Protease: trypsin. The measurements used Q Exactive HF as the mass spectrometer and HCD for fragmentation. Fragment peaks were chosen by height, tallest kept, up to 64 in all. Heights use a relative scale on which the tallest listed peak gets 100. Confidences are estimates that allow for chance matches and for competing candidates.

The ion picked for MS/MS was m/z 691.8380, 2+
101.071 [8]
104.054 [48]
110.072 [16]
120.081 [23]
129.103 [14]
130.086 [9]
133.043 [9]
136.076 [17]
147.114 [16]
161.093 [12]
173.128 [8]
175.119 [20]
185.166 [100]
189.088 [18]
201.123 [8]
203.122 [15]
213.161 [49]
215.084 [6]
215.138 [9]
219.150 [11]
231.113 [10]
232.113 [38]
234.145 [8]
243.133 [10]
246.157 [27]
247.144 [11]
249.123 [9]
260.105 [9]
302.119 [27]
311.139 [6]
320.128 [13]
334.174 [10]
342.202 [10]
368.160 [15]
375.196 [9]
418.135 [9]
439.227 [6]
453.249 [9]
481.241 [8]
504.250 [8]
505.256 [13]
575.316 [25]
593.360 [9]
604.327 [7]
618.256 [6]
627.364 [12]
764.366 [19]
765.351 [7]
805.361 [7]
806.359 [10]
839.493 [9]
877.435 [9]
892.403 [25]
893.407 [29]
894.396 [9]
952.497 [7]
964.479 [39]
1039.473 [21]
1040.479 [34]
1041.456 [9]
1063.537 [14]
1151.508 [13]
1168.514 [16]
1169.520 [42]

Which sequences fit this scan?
{"TSMVSLC[Carbamidomethyl]EQLSK": "high"}

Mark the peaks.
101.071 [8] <immonium Q>
104.054 [48] <immonium M>
110.072 [16] <unknown>
120.081 [23] <unknown>
129.103 [14] <y1-H2O>
130.086 [9] <y1-NH3>
133.043 [9] <immonium C(cam)>
136.076 [17] <unknown>
147.114 [16] <y1>
161.093 [12] <a2>
173.128 [8] <unknown>
175.119 [20] <unknown>
185.166 [100] <unknown>
189.088 [18] <b2>
201.123 [8] <unknown>
203.122 [15] <unknown>
213.161 [49] <unknown>
215.084 [6] <unknown>
215.138 [9] <unknown>
219.150 [11] <unknown>
231.113 [10] <unknown>
232.113 [38] <unknown>
234.145 [8] <y2>
243.133 [10] <unknown>
246.157 [27] <unknown>
247.144 [11] <unknown>
249.123 [9] <unknown>
260.105 [9] <unknown>
302.119 [27] <b3-H2O>
311.139 [6] <unknown>
320.128 [13] <b3>
334.174 [10] <unknown>
342.202 [10] <unknown>
368.160 [15] <unknown>
375.196 [9] <unknown>
418.135 [9] <unknown>
439.227 [6] <y7²⁺>
453.249 [9] <unknown>
481.241 [8] <unknown>
504.250 [8] <unknown>
505.256 [13] <unknown>
575.316 [25] <unknown>
593.360 [9] <unknown>
604.327 [7] <y5>
618.256 [6] <unknown>
627.364 [12] <unknown>
764.366 [19] <y6>
765.351 [7] <unknown>
805.361 [7] <unknown>
806.359 [10] <unknown>
839.493 [9] <unknown>
877.435 [9] <y7>
892.403 [25] <unknown>
893.407 [29] <unknown>
894.396 [9] <unknown>
952.497 [7] <unknown>
964.479 [39] <y8>
1039.473 [21] <unknown>
1040.479 [34] <unknown>
1041.456 [9] <unknown>
1063.537 [14] <y9>
1151.508 [13] <unknown>
1168.514 [16] <unknown>
1169.520 [42] <unknown>

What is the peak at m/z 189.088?
It is b2 at m/z 189.088: the first 2 residues (TS), charge 1+.

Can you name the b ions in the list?
b2 and b3.